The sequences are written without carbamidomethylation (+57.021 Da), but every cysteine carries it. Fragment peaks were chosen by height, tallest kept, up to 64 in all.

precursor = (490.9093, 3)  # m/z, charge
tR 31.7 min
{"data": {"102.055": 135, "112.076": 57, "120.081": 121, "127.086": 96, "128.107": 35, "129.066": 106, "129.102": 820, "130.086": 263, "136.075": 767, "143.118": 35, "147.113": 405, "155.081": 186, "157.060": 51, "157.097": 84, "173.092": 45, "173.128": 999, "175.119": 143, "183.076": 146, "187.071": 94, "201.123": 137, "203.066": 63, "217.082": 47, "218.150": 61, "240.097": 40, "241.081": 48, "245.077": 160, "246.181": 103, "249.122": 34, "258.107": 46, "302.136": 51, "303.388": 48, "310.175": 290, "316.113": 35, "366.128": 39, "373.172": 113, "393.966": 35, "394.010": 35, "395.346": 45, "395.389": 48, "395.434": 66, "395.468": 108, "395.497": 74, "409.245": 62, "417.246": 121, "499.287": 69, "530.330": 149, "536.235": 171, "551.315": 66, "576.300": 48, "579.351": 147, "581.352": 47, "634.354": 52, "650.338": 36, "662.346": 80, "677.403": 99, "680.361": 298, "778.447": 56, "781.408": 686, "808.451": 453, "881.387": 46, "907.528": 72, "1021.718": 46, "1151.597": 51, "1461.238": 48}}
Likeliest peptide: M[+15.9949]TADEVKEQIYK, probability 99%
Error: -0.8 ppm; Bond coverage: 8 of 11; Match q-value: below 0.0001; Order taken from the database: T2-A3, D4-E5, Q9-I10
Marked peaks:
- immonium E, 102.055
- y1-H2O, 129.102
- y1-NH3, 130.086
- immonium Y, 136.075
- y1, 147.113
- y2, 310.175
- int ADE, 316.113
- int KEQI, 499.287
- y4, 551.315
- y9^2, 576.300
- y11^2, 662.346
- y5, 680.361
- y6, 808.451
- y7, 907.528
- y9, 1151.597

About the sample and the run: The sample derives from Schistosoma mansoni. Sample conditions: material: esophageal fragment of adult worm; time: adult, 45 days after mouse infection. Protease used: trypsin. Acquisition instrument: Q Exactive HF.